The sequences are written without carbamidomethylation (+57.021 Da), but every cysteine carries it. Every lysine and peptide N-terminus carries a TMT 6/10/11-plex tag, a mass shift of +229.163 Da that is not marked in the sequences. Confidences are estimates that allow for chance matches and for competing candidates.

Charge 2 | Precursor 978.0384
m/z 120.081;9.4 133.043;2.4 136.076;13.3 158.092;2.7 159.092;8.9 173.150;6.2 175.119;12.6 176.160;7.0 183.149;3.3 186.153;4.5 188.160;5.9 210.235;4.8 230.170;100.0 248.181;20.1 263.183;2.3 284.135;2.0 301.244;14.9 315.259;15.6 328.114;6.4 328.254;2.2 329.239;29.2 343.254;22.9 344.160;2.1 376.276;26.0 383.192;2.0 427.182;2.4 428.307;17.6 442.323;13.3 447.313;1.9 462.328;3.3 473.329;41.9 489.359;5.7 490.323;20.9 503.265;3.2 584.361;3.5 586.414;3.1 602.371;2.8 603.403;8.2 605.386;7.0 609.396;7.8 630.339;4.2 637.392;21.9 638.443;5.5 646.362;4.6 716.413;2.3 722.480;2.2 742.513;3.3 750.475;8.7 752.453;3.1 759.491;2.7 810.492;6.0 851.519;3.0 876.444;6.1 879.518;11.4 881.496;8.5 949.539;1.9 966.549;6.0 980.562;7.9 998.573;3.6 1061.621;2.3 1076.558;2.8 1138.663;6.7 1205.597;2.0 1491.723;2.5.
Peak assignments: y1 +K = 376.276; y2 +P = 473.329; y3 +E = 602.371; y4 +N = 716.413; y5 +C = 876.444; y7 +SI = 1076.558; y8 +E = 1205.597; b1 +L = 343.254; b2 +F = 490.323; b3 +F = 637.392; b4 +I = 750.475; b5 +E = 879.518; b6 +S = 966.549; y3-H2O = 584.361; b7-H2O = 1061.621; a1 = 315.259; a2 = 462.328; a3 = 609.396; a4 = 722.480; a5 = 851.519; imm F = 120.081; imm C(cam) = 133.043; intact tag = 230.170
Best candidate: LFFIESICNEPK
Match probability: 0.99
Alternative assignments: nothing close
Elemental formula: C85[13C]8H145N17[15N]2O24S
Precursor error: -0.9 ppm
Precursor neutral mass: 1954.062 Da

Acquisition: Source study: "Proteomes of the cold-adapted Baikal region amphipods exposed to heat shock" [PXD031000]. Conditions of this sample: organism: Eulimnogammarus cyaneus; material: whole body; mixed conditions: heat shock (24.6 °C, 24 h), control 6 °C before and after exposition, pooled reference. Protease used: trypsin. For these measurements the instrument was Q Exactive. Charge deconvolution was applied to those fragments whose charge was readable.